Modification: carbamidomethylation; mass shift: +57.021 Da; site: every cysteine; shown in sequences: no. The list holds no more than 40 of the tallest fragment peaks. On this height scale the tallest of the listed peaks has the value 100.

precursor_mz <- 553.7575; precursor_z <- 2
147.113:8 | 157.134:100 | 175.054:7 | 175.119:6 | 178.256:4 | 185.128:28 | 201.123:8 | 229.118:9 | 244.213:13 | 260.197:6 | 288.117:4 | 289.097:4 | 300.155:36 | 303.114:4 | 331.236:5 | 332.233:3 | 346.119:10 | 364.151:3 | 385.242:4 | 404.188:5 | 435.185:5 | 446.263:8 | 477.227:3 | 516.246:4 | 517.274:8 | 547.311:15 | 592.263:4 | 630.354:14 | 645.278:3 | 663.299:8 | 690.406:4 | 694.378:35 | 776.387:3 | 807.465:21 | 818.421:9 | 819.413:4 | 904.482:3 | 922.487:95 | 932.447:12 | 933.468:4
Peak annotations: 175.119: y1 +R; 404.188: y3 +ND; 517.274: y4 +L; 630.354: y5 +L; 818.421: y7 +GM; 175.054: b1 +[Carbamyl]-M; 289.097: b2 +N; 346.119: b3 +G
Peptide matches: {"[Carbamyl]-MNGMLLNDR": "40%"}
Measured neutral mass: 1105.500 Da

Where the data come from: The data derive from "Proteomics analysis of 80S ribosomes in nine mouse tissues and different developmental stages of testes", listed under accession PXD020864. The sample was taken from Mus musculus. Conditions of this sample: material: testis; time: adult; extract: 80S ribosome (monosome) proteins. The proteins had been digested by trypsin. Data were collected with HCD fragmentation on Orbitrap Fusion Lumos.